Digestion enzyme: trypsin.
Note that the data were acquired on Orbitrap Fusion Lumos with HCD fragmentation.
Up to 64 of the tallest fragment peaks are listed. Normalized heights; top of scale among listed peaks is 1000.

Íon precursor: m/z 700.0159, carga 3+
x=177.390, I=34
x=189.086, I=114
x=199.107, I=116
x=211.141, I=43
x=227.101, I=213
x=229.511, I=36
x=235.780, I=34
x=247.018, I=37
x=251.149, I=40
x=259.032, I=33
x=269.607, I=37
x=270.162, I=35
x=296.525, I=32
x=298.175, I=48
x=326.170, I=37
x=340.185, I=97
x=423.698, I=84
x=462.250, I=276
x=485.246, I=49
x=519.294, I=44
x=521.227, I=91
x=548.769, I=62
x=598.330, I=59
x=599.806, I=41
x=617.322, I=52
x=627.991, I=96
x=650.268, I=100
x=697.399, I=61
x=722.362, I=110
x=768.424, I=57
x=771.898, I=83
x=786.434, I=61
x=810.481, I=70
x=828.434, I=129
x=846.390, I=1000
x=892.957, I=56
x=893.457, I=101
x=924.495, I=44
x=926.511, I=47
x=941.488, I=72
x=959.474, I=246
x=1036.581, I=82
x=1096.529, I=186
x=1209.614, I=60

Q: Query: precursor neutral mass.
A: The neutral mass is 2097.026 Da, from (m/z − 1.00728) × 3.

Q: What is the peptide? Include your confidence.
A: DTPELVSFLHLPVQ(deam)SGSDR
Posterior probability: 0.99
Other possibilities: none

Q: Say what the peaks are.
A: 189.086 (a2); 199.107 (int. TP); 211.141 (int. LP); 227.101 (int. PE); 251.149 (int. LH); 326.170 (int. PVQ(deam)); 340.185 (int. PEL); 423.698 (y8++); 485.246 (int. SFLH); 521.227 (y5); 548.769 (y10++); 627.991 (y17+++); 650.268 (y6); 722.362 (y13++); 771.898 (y14++); 828.434 (y15++); 846.390 (y8); 892.957 (y16++); 893.457 (y16++ iso1); 941.488 (y17++); 959.474 (y9); 1096.529 (y10); 1209.614 (y11)